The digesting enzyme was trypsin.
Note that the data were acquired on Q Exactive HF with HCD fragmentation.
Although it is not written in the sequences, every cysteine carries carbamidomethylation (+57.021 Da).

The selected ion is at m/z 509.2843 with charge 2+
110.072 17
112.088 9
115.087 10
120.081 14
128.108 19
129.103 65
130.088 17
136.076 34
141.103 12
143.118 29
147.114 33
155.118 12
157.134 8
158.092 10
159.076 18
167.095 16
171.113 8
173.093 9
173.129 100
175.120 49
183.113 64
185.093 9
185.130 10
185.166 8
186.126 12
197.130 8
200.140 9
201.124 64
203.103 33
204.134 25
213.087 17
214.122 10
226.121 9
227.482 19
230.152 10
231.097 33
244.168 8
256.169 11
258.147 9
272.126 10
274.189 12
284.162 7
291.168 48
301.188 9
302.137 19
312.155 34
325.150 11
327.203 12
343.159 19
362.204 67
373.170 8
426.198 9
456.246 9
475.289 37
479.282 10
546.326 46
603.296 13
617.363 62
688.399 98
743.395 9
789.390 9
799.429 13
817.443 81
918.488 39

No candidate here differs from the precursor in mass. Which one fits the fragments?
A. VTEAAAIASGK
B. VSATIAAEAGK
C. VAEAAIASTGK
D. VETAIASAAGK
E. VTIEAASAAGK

Choose A, VTEAAAIASGK.

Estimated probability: 99%
Labelled peaks: 129.103 -> y1-H2O+, 130.088 -> y1-NH3+, 147.114 -> y1+, 157.134 -> internal-AI-CO, 159.076 -> internal-AS, 173.129 -> a2+, 183.113 -> b2-H2O+, 185.130 -> internal-AI, 186.126 -> y2-H2O+, 201.124 -> b2+, 203.103 -> internal-TE-CO, 204.134 -> y2+, 213.087 -> internal-TE-H2O, 231.097 -> internal-TE, 256.169 -> internal-AAI, 272.126 -> internal-EAA, 291.168 -> y3+, 302.137 -> internal-TEA, 312.155 -> b3-H2O+, 327.203 -> internal-AAAI, 362.204 -> y4+, 373.170 -> internal-TEAA, 475.289 -> y5+, 546.326 -> y6+, 617.363 -> y7+, 688.399 -> y8+, 799.429 -> y9-H2O+, 817.443 -> y9+, 918.488 -> y10+